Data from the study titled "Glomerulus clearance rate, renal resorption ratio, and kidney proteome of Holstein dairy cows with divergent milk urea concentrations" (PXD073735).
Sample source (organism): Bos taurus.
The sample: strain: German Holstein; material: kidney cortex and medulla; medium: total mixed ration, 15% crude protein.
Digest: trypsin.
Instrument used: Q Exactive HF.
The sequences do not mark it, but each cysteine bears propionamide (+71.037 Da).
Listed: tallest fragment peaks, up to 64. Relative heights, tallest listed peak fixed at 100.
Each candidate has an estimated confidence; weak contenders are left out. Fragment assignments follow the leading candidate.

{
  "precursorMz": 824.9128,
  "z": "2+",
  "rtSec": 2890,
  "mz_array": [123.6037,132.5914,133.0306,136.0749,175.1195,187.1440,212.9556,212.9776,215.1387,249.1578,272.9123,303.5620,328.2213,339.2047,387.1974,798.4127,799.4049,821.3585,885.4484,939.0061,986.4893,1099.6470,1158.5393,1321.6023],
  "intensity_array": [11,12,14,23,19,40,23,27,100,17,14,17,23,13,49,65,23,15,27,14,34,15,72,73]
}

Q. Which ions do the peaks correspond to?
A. 215.1387 -> b2+, 1321.6023 -> y13+, 1158.5393 -> y12+, 798.4127 -> y8+, 387.1974 -> y3+, 187.1440 -> a2+, 986.4893 -> y10+, 885.4484 -> y9+, 328.2213 -> b3+, 136.0749 -> imm. Y, 175.1195 -> y1+

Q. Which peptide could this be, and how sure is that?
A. TLIYGDTSPASGVPDR
Confidence: confident, 99%

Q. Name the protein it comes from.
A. Ig lamda chain variable region (A0A6B9SCT6), residues 49 to 64.

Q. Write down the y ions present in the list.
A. y1, y3, y8, y9, y10, y12 and y13.

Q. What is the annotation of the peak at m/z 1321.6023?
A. It is y13+ at m/z 1321.6023: the last 13 residues (YGDTSPASGVPDR), charge 1+.